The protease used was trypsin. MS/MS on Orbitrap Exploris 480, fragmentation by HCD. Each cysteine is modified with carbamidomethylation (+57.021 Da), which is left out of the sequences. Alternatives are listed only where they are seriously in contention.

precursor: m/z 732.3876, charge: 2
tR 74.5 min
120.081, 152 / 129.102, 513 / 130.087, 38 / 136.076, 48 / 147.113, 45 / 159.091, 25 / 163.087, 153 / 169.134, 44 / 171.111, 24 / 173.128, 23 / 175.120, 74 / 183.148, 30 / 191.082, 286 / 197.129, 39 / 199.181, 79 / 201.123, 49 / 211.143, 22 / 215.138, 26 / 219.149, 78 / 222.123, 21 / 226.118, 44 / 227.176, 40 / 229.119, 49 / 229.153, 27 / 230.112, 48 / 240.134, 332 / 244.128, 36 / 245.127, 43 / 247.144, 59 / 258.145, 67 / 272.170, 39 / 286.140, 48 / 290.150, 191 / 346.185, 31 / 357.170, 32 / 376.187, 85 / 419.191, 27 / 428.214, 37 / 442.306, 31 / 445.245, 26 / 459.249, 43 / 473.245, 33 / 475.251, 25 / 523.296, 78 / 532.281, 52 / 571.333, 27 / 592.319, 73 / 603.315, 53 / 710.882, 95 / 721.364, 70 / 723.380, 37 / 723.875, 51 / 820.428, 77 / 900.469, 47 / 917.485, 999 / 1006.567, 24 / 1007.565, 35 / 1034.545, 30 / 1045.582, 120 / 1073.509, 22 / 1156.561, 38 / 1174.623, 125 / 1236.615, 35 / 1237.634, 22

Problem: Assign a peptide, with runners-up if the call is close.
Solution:
1) [+43.0058]-FVEKPVEFVGNR	highly likely

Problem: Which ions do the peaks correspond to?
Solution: 120.081 -> Imm-F; 163.087 -> a_1+; 169.134 -> int PV-CO; 175.120 -> y_1+; 191.082 -> b_1+; 197.129 -> int PV; 201.123 -> int VE-CO; 219.149 -> int FV-CO; 229.119 -> int VE; 240.134 -> int EK-H2O; 247.144 -> int FV; 258.145 -> int EK; 290.150 -> b_2+; 346.185 -> y_3+; 376.187 -> int VEF; 419.191 -> b_3+; 428.214 -> b_7-NH3++; 445.245 -> y_4+; 459.249 -> y_8++; 523.296 -> y_9++; 592.319 -> y_5+; 721.364 -> y_6+; 723.380 -> precursor-H2O++; 723.875 -> precursor-NH3++; 820.428 -> y_7+; 900.469 -> y_8-NH3+; 917.485 -> y_8+; 1045.582 -> y_9+; 1174.623 -> y_10+